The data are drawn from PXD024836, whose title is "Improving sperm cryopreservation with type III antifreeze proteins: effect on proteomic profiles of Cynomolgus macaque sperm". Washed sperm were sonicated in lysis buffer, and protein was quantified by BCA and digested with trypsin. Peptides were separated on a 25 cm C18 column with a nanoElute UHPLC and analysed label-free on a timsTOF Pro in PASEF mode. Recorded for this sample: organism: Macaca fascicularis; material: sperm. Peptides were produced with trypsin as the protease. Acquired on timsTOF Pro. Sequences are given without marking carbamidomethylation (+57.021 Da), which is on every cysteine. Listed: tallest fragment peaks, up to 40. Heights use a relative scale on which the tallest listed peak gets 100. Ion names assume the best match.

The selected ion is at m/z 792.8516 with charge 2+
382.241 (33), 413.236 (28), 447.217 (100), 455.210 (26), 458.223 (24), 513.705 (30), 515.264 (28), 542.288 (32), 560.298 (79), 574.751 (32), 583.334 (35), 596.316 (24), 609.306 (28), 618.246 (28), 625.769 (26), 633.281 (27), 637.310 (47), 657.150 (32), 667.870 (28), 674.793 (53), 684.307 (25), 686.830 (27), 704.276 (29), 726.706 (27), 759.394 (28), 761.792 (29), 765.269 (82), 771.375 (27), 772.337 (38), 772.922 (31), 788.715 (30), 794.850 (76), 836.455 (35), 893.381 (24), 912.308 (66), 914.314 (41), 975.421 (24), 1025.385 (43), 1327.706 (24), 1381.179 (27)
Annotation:
765.269 y(6)
912.308 y(7) +M[Oxidation]
1025.385 y(8) +L
447.217 b(4)
560.298 b(5) +L
618.246 y(10)-H2O(2+)
674.793 y(11)-H2O(2+)
542.288 b(5)-H2O
First choice: FALDLLM[Oxidation]EDGECR, probability 75%
Measured neutral mass: 1583.689 Da